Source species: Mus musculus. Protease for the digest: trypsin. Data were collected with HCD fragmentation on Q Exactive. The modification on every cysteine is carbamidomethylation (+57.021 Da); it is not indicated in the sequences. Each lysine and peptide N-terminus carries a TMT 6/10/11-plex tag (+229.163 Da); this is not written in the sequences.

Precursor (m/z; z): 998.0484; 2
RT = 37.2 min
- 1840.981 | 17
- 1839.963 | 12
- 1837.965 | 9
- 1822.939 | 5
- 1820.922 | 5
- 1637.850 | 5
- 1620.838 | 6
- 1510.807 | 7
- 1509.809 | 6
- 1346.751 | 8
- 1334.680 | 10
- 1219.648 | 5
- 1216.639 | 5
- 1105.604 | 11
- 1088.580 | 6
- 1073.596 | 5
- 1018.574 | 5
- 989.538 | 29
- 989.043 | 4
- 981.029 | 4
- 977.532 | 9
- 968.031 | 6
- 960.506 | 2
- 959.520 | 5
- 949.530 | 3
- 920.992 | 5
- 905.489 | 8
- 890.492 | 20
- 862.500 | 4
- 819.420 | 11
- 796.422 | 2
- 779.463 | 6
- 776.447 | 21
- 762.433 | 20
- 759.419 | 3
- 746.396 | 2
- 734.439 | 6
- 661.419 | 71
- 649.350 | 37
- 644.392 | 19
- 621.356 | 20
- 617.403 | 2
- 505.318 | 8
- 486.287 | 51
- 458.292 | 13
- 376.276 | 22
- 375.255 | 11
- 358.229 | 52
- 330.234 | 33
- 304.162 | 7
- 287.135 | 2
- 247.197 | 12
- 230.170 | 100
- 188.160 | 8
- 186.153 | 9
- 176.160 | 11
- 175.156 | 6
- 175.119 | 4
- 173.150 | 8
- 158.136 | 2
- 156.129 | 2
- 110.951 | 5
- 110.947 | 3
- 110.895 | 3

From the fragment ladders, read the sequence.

The precursor m/z of 998.0484 at charge 2+ translates to a neutral mass of 1994.082 Da.

y ions: C-terminus first, starting mass water plus a proton (19.018):
y1 376.276: +357.258 = K(+229.16)
y2 505.318: +129.042 = E
y3 661.419: +156.101 = R
y4 776.447: +115.028 = D
y5 905.489: +129.042 = E
y6 1018.574: +113.085 = L/I
y7 1105.604: +87.030 = S
y9 1346.751: +241.147 = a gap, perhaps L/I + Q
y10 1509.809: +163.058 = Y
Final y -> MH+: 485.28 = tentatively Q + Q, after taking off the terminal +229.16

In the b series, reading runs from the N-terminus and begins at a proton (1.007):
b1 358.229: +357.222 = Q with the terminal +229.16
b2 486.287: +128.058 = Q
b3 649.350: +163.063 = Y
b4 762.433: +113.083 = L/I
b5 890.492: +128.059 = Q
b6 977.532: +87.040 = S
b8 1219.648: +242.116 = a gap, perhaps E + L/I, or N + Q
b9 1334.680: +115.032 = D
Last b -> MH+ - H2O (whole peptide): 642.40 = a gap, left open

Calculated mass 1994.084 Da; matched peptide QQYLQSIEDREK. Note that the steps do not separate L from I.

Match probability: 99%
Peak assignments: intact tag (230.170) | a1 (330.234) | b1 (358.229) | y1 (376.276) | a2 (458.292) | b2 (486.287) | y2 (505.318) | a3 (621.356) | y3-NH3 (644.392) | b3 (649.350) | y3 (661.419) | a4 (734.439) | y10-H2O++ (746.396) | y4-NH3 (759.419) | b4 (762.433) | y4 (776.447) | a5 (862.500) | b5 (890.492) | y5 (905.489) | a6 (949.530) | b6-H2O (959.520) | b6-NH3 (960.506) | b6 (977.532) | parent-H2O++ (989.043) | parent-NH3++ (989.538) | y6 (1018.574) | y7-NH3 (1088.580) | y7 (1105.604) | y8-NH3 (1216.639) | b8 (1219.648) | b9 (1334.680) | y9 (1346.751) | y10 (1509.809) | y10 M+1 (1510.807) | y11-NH3 (1620.838)